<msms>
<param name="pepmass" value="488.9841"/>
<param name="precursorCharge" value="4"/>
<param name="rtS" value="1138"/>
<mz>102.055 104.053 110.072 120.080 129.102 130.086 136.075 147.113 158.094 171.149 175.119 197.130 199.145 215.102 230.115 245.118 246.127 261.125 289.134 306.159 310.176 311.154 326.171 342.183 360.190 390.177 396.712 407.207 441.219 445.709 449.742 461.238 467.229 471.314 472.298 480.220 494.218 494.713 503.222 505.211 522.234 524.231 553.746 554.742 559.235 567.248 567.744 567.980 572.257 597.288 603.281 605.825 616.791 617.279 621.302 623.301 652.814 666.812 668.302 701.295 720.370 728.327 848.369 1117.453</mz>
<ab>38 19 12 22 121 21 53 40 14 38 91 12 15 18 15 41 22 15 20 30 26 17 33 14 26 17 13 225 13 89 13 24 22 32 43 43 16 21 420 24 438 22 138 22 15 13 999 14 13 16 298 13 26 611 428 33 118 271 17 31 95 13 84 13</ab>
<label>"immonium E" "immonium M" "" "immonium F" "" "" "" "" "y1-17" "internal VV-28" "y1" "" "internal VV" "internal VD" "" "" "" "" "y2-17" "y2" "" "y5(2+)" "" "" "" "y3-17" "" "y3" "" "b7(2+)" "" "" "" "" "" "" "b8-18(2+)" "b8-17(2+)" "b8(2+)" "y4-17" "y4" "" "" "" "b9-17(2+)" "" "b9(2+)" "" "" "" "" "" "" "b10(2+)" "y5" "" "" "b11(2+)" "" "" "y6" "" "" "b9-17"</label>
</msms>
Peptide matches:
  FREREGDDEVVVDTMR (0.99)
PTMs: none | Theoretical neutral mass: 1951.9058 Da | Precursor error: +0.8 ppm | Matched intensity: 72% | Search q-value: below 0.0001 | Source protein: 3-isopropylmalate dehydrogenase (leuB, B2UQ84) | Residues: 152-167 | Observed mass: 1951.907 Da | Residues the ladder does not order: F1-D7

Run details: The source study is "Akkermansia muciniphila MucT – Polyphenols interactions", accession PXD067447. The sample is from Akkermansia muciniphila ATCC BAA-835. Experimental condition: strain: MucT (ATCC BAA-835); material: cells; medium: basal medium; treatment: vehicle control; time: 21 h. Proteins were subjected to digestion with trypsin. Instrument: Orbitrap Exploris 480 (fragmentation by HCD).